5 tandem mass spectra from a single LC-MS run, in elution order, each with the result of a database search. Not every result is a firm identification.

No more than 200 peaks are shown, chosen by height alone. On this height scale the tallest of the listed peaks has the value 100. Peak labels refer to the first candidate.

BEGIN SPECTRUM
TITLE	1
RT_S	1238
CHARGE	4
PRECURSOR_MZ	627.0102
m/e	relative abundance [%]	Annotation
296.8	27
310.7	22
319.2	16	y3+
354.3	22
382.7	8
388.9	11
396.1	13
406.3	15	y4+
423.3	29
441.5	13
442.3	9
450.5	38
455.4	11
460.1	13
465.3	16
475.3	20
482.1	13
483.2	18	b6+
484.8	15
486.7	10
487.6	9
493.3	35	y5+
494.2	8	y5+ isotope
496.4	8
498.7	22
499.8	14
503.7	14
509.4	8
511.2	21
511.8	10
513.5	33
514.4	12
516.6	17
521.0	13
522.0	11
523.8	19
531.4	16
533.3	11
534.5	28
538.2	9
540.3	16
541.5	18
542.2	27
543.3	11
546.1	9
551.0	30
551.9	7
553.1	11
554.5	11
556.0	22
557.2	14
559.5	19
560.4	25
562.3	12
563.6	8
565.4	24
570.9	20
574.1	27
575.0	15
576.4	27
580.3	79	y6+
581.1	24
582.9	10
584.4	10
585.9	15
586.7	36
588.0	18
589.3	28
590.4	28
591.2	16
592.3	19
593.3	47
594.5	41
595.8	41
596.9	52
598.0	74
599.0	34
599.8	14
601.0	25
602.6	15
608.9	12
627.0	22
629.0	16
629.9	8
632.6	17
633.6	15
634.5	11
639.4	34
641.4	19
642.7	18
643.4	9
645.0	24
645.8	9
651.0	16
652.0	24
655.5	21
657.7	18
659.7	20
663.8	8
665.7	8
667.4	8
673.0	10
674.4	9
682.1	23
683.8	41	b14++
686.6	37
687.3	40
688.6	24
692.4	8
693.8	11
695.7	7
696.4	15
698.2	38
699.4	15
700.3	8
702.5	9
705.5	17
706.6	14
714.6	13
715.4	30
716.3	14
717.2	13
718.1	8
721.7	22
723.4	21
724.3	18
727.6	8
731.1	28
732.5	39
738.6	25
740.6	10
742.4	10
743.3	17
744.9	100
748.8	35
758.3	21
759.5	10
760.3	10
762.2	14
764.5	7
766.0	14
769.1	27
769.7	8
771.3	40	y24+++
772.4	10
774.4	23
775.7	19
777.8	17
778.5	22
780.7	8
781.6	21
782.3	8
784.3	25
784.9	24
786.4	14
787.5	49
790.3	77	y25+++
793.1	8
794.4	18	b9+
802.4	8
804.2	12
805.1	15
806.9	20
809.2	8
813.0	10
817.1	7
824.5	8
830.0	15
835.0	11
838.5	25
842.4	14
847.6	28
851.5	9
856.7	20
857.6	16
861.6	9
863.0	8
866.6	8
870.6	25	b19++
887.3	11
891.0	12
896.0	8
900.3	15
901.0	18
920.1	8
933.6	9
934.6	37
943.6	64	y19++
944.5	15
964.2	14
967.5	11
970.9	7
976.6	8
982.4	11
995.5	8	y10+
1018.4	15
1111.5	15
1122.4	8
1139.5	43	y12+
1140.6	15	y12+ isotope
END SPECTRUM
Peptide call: HGSGSGHSSSYGQHGSGS(fo)GWSSSSGR
Estimated probability: 60%
Alternative assignments: HGSGSGHSSSYGQHGS(fo)GSGWSSSSGR, probability 15%; HGSGSGHSSSYGQHGSGSGWS(fo)SSSGR, probability 10%
Protein: Hornerin (HRNR, Q86YZ3)

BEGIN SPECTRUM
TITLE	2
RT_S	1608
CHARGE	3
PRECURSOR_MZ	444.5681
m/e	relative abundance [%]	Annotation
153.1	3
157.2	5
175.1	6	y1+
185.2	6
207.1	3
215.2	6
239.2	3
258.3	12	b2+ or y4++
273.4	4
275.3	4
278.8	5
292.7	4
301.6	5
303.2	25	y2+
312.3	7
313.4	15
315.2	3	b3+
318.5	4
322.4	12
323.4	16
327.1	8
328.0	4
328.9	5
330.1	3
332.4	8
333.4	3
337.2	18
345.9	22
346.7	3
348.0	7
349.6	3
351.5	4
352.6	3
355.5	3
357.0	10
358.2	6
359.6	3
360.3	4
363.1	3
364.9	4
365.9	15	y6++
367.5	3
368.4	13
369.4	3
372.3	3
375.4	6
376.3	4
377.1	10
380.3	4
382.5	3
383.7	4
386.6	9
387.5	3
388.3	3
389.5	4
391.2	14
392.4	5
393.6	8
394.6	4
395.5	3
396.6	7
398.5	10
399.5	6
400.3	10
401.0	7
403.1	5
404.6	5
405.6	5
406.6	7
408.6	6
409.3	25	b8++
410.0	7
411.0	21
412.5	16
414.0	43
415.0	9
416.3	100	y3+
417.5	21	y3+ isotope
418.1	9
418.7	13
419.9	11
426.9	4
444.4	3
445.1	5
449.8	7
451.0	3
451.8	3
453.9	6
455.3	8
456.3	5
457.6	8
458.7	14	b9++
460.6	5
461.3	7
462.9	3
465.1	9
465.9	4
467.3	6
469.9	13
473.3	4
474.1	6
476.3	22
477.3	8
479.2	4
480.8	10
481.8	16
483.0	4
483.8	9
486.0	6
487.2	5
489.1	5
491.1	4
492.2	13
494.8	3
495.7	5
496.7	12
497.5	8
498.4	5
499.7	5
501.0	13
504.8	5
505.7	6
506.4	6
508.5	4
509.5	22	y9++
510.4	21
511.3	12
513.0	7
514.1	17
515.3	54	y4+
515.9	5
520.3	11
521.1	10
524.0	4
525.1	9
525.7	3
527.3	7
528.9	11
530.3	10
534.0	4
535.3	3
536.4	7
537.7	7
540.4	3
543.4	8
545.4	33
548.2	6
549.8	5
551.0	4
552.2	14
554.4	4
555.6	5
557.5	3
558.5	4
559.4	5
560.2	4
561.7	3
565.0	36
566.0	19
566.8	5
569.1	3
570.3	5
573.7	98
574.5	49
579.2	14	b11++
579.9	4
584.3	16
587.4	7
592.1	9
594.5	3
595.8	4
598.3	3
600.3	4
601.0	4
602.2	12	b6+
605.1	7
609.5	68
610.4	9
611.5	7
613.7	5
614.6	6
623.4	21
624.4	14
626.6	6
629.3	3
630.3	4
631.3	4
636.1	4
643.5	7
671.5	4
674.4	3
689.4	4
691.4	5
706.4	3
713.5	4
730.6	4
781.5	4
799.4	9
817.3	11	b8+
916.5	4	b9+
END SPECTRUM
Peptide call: EKGS(fo)TASQVLQR
Estimated probability: 50%
Alternative assignments: EKGST(fo)ASQVLQR, probability 25%; (fo)-EKGSTASQVLQR, probability 10%

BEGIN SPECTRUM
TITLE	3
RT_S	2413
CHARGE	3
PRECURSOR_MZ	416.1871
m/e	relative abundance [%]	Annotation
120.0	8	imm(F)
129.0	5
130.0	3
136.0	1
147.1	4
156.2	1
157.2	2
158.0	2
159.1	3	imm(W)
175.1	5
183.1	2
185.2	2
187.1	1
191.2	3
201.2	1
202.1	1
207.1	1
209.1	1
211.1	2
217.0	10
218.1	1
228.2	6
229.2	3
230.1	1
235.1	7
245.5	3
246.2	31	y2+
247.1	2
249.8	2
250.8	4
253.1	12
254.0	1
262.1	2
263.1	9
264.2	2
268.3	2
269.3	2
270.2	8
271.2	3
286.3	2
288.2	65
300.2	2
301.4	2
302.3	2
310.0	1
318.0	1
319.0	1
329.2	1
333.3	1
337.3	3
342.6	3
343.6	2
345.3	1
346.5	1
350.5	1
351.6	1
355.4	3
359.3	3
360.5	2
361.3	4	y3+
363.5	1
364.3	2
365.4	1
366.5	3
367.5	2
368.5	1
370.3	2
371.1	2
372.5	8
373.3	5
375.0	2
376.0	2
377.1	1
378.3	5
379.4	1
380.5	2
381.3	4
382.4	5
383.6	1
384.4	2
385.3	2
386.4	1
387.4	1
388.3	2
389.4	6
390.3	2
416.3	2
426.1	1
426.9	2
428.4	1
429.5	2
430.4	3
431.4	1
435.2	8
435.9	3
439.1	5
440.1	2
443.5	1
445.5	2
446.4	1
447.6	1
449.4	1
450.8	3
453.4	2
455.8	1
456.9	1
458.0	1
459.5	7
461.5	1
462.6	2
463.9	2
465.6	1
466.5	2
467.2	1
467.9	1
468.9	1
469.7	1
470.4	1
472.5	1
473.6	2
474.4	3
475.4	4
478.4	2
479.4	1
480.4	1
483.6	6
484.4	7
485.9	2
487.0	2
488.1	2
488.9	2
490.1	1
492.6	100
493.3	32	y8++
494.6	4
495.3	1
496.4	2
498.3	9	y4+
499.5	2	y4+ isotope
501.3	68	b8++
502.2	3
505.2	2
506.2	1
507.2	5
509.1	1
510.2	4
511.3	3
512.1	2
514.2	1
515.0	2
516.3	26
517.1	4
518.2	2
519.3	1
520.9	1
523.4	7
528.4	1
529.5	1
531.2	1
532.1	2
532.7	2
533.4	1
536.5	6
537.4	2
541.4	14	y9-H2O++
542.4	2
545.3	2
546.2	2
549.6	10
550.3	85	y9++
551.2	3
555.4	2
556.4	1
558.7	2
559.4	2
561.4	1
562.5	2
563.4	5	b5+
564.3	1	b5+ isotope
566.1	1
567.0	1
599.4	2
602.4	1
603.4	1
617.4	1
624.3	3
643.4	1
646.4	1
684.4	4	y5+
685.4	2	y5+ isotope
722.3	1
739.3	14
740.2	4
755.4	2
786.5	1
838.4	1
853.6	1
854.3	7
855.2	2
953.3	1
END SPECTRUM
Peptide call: FNDN(deam)AWHDVK
Estimated probability: 90%
Alternative assignments: FN(deam)DNAWHDVK, probability 10%
Mods: deamidation on N4 | Molecular formula: C56H75N15O18 | Mass error: -1.6 ppm

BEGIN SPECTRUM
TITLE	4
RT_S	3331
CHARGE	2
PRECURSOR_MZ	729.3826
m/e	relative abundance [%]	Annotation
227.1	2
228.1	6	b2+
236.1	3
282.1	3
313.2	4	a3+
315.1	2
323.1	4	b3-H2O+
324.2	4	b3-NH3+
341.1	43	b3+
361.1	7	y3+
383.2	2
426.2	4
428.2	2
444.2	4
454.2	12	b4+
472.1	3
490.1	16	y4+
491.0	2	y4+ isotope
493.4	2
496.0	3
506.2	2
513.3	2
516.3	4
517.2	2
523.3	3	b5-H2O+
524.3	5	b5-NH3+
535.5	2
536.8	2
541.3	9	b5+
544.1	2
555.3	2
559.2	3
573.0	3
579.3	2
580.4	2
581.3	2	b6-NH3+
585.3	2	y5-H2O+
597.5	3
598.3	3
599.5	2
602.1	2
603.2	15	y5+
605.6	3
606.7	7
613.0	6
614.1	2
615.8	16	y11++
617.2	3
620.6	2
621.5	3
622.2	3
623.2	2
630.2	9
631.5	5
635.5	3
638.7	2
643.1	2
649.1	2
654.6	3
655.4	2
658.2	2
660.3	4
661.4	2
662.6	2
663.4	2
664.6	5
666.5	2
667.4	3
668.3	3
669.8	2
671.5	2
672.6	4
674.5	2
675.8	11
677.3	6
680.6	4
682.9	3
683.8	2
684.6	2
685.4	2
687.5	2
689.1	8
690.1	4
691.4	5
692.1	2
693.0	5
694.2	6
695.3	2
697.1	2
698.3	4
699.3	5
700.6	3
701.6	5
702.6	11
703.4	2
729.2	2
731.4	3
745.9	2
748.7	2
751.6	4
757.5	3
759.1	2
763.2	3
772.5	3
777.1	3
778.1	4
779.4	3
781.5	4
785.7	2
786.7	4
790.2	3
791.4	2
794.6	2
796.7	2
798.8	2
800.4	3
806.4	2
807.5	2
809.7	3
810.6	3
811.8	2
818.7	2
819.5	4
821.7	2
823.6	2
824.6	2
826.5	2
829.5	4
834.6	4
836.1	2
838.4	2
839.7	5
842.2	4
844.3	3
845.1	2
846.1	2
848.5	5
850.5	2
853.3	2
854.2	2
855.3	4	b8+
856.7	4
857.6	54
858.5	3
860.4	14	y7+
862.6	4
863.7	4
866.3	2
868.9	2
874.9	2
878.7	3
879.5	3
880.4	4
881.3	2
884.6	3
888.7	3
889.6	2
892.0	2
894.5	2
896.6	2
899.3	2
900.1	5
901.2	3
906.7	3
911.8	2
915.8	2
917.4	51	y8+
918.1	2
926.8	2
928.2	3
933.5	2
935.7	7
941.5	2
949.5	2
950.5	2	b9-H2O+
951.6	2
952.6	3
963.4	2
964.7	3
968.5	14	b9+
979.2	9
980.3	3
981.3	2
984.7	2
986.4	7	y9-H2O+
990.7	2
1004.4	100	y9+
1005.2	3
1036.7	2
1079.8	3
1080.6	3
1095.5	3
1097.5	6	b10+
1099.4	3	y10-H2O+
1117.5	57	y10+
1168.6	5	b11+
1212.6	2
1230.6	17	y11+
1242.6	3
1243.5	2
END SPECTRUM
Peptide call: NLLLSGEQLEAS(fo)R
Estimated probability: 85%
Mods: formylation on S12 | Molecular formula: C61H104N18O23 | Mass error: -1.0 ppm | Protein: Sideroflexin-3 (Sfxn3, Q91V61)

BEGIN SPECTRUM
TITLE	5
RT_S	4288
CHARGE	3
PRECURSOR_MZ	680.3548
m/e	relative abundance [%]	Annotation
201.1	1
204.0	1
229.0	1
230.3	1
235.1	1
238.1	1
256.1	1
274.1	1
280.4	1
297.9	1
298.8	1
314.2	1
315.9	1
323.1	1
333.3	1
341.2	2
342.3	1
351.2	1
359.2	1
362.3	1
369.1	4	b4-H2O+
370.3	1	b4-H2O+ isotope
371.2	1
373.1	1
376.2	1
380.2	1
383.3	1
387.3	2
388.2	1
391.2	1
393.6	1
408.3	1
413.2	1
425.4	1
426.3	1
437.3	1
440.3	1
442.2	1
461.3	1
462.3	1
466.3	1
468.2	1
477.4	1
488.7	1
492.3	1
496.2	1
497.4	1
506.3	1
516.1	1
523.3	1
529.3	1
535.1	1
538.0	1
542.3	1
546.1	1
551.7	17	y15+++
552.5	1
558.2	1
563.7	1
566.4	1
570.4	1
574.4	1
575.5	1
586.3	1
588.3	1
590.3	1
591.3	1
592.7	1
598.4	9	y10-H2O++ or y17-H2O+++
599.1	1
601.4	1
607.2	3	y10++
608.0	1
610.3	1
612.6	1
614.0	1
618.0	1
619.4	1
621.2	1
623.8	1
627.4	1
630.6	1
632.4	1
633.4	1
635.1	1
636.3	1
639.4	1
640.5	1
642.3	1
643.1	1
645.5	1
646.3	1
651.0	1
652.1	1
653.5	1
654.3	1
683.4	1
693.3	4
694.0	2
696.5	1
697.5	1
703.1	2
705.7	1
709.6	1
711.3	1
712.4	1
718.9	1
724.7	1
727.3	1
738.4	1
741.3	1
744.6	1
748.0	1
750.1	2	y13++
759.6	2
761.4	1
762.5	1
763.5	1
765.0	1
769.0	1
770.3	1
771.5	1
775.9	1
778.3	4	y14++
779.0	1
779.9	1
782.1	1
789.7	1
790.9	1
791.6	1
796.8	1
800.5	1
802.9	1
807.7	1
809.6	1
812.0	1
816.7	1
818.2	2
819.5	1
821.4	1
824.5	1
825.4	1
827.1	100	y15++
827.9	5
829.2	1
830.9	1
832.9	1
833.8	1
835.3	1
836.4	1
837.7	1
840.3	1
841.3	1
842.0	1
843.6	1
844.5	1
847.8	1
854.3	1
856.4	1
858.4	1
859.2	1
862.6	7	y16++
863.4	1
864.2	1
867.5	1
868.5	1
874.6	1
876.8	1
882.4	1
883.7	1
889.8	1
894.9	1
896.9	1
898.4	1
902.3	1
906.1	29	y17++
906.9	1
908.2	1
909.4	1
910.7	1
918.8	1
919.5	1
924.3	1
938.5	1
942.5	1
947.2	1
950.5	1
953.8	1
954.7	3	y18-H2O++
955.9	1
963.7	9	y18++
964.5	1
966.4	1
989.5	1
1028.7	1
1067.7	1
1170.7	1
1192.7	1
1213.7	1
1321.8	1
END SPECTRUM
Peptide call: IDSAPGLGDFLQLHIEQ(deam)GK
Estimated probability: 70%
Alternative assignments: IDSAPGLGDFLQ(deam)LHIEQGK, probability 20%

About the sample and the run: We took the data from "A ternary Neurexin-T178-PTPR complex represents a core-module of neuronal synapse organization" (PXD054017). Species listed for the study: Mus musculus and Rattus norvegicus. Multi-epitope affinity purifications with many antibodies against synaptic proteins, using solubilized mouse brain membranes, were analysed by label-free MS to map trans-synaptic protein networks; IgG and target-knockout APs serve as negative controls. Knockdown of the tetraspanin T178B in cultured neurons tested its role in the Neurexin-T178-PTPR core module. Digestion was done with trypsin. Fragments were measured at unit resolution, so match them within 0.5 m/z.